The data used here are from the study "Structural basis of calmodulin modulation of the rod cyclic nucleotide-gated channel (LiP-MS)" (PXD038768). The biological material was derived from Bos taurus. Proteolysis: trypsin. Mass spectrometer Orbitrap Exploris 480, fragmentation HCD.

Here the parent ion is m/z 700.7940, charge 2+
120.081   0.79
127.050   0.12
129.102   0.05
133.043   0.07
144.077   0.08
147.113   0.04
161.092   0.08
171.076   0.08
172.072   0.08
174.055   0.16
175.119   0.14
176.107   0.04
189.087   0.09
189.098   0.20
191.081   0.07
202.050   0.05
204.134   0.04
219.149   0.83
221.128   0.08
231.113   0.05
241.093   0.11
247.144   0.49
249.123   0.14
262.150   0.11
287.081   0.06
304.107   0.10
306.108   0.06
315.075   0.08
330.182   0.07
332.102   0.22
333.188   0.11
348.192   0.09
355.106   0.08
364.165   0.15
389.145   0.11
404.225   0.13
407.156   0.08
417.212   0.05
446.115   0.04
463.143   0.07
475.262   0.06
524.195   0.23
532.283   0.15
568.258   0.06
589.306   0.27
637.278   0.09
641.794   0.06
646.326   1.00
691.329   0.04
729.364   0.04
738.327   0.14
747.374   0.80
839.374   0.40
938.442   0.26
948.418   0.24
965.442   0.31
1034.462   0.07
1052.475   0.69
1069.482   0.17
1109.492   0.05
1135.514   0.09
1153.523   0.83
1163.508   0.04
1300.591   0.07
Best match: [Carbamidomethyl]-NC[Carbamidomethyl]MVTTLC[Carbamidomethyl]C[Carbamidomethyl]GK
Conf.: 75%
Also possible: something else [25%]
Precursor neutral mass: 1399.573 Da
Peaks accounted for: y1-H2O = 129.102; C(cam) immonium = 133.043; a1 = 144.077; y1 = 147.113; b1 = 172.072; y2 = 204.134; a2 = 304.107; b2-NH3 = 315.075; b2 = 332.102; y3 = 364.165; b3-NH3 = 446.115; b3 = 463.143; y4 = 524.195; y5 = 637.278; y6 = 738.327; y7 = 839.374; y8 = 938.442; y9 = 1069.482